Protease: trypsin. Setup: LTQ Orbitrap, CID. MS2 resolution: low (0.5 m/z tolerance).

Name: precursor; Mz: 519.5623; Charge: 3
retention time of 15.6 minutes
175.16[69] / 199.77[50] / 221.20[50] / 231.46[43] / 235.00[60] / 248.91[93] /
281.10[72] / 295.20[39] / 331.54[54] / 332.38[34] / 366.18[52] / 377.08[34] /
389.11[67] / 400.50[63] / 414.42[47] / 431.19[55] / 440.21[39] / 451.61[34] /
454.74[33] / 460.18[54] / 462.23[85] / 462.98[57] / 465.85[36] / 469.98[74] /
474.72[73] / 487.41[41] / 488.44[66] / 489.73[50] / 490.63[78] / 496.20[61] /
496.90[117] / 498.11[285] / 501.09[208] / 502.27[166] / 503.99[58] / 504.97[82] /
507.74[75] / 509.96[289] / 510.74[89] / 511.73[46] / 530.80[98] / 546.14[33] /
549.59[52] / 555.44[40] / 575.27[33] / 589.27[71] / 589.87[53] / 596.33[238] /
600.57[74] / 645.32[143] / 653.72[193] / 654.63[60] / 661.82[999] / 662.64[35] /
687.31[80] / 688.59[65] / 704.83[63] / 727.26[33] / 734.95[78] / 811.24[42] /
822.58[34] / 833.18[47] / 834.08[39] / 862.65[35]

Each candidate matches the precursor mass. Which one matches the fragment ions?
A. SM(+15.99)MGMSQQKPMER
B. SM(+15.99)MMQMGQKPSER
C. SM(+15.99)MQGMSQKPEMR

B, peptide SM(+15.99)MMQMGQKPSER. Matched fragment ions of the b and y series: 7 for A, 9 for B and 7 for C.

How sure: secure
Marked peaks: y1 (175.16); b2 (235.00); y6 3+ (248.91); b3 (366.18); b8-H2O 2+ (462.23); y9 2+ (530.80); y10 2+ (596.33); y11 2+ (661.82)